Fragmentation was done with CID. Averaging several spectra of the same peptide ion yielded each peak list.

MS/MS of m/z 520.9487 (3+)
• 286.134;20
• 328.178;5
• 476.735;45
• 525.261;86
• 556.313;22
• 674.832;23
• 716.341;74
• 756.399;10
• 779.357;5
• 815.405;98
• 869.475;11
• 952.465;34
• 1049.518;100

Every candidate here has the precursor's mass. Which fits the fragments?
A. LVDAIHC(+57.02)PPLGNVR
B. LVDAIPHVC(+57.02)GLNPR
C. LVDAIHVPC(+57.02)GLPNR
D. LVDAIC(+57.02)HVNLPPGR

Result: B, LVDAIPHVC(+57.02)GLNPR.

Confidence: confident
Peaks accounted for: 286.134 is internal-VDA, 328.178 is b3+, 476.735 is y8++, 525.261 is y9++, 556.313 is y5+, 674.832 is y12++, 716.341 is y6+, 815.405 is y7+, 952.465 is y8+, 1049.518 is y9+